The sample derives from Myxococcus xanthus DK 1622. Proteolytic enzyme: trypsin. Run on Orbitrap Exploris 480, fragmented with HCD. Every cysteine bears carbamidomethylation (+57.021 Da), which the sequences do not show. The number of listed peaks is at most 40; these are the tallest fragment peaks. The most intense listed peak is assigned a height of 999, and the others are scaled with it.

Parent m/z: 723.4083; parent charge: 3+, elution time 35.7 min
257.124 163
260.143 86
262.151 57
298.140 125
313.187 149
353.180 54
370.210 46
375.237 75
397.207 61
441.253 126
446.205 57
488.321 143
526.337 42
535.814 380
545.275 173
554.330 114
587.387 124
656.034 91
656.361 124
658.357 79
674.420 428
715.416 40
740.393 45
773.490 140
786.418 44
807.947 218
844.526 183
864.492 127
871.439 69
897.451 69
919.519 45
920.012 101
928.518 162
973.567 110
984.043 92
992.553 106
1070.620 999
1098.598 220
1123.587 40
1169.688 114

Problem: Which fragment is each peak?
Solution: 262.15 = y2+ | 375.24 = y3+ | 488.32 = y4+ | 587.39 = y5+ | 674.42 = y6+ | 773.49 = y7+ | 844.53 = y8+ | 973.57 = y9+ | 1070.62 = y10+ | 535.81 = y10++ | 1169.69 = y11+ | 807.95 = y15++ | 864.49 = y16++ | 928.52 = y17++ | 992.55 = y18++ | 313.19 = b3+ | 554.33 = b5+ | 740.39 = b7+ | 871.44 = b8+ | 1098.60 = b10+ | 919.52 = y17-H2O++ | 920.01 = y17-NH3++ | 984.04 = y18-NH3++ | 526.34 = a5+ | 257.12 = int QQ | 260.14 = int MK | 298.14 = int PEA | 370.21 = int IQQ | 397.21 = int VPEA | 446.21 = int GEMK

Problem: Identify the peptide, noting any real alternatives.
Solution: AIQQLGEMKVPEAVSVLLSR
Probability correct: 99%

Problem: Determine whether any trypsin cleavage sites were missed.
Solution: 1, namely after K9.

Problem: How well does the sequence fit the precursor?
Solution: The calculated value is m/z 723.4084, and the resulting error is -0.2 ppm.

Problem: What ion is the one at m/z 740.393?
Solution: At m/z 740.393 the ion is b7+, which denotes the first 7 residues (AIQQLGE), charge 1+.